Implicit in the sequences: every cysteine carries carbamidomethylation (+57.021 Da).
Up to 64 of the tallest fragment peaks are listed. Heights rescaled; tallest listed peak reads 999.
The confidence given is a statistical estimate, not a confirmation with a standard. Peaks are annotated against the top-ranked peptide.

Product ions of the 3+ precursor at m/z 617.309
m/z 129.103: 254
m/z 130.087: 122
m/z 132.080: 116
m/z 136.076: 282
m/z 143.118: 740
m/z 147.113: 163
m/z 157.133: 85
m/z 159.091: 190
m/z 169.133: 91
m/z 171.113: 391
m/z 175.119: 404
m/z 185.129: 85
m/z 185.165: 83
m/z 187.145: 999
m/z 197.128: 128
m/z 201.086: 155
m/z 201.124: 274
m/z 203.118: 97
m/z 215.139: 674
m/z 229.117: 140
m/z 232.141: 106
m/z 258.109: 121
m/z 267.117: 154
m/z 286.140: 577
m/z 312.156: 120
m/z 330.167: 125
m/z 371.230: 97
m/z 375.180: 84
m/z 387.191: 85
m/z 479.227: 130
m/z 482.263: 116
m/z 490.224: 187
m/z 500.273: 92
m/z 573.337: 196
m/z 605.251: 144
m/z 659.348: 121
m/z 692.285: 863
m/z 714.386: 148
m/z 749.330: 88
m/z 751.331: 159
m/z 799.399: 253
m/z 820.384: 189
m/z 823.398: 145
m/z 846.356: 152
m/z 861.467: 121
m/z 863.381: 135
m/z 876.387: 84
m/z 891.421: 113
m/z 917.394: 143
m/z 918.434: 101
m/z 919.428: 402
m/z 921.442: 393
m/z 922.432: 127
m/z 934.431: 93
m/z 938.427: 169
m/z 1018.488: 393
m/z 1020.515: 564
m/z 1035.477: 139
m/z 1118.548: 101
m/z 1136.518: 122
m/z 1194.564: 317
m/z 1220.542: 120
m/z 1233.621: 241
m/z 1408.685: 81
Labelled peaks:
175.119	y1 +R
232.141	y2 +G
490.224	y4 +EE
605.251	y5 +D
692.285	y6 +S
863.381	y7 +K[Carbamyl]
934.431	y8 +A
1035.477	y9 +T
1136.518	y10 +T
171.113	b2 +GL
286.140	b3 +D
500.273	b5 +IT
846.356	y7-NH3
917.394	y8-NH3
1220.542	y11-NH3
482.263	b5-H2O
143.118	a2
312.156	int(DIT-H2O)
330.167	int(DIT)
Proposed peptide: GLDITITTTAK[Carbamyl]SDEEGR
Match confidence: fairly confident, 90%
Other contenders: none in contention
Modified residues: carbamylation on K11
Monoisotopic mass: 1848.9065 Da
Intensity explained: 34%
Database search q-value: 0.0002
Source protein: Large ribosomal subunit protein uL5 (rplE, A0A0M7J699)
Position in protein: 151-167
Taxon: Enterobacter cloacae
Observed mass: 1848.905 Da
Residues whose order the peaks leave open: G1-L2, I4-T5, I6-T7

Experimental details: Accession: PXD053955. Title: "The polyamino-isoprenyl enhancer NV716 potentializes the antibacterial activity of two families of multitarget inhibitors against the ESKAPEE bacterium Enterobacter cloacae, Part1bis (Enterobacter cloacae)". Material from Enterobacter cloacae was analysed. Conditions of this sample: strain: ATCC 23355; material: cell lysate; extract: streptavidin enrichment of click-labelled proteins. enzyme=trypsin. The spectra were recorded on Q Exactive Plus. The software merged each recognised isotope cluster into one peak at charge 1.